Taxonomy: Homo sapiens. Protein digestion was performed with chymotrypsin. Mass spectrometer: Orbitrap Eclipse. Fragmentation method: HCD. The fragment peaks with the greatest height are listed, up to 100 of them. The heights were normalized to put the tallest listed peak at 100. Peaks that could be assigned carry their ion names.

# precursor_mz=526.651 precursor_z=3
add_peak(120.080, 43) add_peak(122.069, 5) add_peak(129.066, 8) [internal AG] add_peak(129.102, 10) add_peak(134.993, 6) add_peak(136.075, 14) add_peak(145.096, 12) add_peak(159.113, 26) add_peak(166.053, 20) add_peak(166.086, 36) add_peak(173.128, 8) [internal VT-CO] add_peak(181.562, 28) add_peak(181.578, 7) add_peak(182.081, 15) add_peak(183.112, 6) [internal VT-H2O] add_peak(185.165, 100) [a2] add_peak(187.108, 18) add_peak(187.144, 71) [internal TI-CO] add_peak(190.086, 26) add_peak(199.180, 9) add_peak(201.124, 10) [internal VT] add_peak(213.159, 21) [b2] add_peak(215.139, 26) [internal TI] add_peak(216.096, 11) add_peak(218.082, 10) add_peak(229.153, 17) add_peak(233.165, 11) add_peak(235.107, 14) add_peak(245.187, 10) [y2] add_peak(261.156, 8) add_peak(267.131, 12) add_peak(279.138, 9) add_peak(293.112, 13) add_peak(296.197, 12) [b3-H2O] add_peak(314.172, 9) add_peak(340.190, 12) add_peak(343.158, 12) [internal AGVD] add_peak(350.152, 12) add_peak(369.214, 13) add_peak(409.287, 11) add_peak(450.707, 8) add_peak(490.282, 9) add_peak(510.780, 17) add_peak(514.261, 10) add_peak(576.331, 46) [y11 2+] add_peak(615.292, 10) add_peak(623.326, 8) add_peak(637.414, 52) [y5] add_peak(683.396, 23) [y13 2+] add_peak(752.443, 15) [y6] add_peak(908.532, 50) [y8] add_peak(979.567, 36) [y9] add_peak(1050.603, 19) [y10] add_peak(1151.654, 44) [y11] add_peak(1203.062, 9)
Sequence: LVTITAAGVDHRVIL [99%]
Chemical formula: C71H124N20O20 | Intensity explained: 53% | Bonds covered: 8 of 14 | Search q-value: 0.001 | Species: Homo sapiens